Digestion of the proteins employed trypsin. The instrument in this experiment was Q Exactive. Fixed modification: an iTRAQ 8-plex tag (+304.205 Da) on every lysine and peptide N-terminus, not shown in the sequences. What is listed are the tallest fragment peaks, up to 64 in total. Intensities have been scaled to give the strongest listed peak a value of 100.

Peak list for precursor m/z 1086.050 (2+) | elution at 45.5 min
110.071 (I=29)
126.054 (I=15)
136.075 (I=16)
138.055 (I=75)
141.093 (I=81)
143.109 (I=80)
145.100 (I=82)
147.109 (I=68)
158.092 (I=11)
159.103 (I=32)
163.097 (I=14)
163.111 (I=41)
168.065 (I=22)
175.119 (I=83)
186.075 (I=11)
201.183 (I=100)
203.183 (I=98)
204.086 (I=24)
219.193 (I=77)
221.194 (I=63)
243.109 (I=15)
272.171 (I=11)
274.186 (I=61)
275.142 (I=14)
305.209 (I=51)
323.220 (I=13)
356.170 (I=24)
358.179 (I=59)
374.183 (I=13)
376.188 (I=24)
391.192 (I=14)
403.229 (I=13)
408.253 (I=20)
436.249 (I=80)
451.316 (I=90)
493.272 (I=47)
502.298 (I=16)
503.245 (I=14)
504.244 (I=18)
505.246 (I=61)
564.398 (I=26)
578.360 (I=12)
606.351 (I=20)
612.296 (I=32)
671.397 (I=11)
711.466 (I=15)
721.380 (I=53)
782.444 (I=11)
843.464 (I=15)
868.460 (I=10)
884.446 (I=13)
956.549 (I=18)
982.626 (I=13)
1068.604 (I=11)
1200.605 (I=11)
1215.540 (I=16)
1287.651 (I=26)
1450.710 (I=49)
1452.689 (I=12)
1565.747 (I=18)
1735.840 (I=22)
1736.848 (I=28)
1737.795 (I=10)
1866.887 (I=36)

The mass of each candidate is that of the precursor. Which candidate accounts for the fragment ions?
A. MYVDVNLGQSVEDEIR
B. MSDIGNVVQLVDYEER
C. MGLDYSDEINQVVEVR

C: MGLDYSDEINQVVEVR.

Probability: 99%
Fragment matches: 136.075 -> immonium Y | 158.092 -> y1-NH3 | 175.119 -> y1 | 274.186 -> y2 | 305.209 -> whole tag | 403.229 -> y3 | 408.253 -> a1 | 436.249 -> b1 | 493.272 -> b2 | 502.298 -> y4 | 578.360 -> a3 | 606.351 -> b3 | 721.380 -> b4 | 843.464 -> y7 | 884.446 -> b5 | 956.549 -> y8 | 1200.605 -> y10 | 1215.540 -> b8 | 1287.651 -> y11 | 1450.710 -> y12 | 1565.747 -> y13 | 1735.840 -> y15 | 1736.848 -> y15 M+1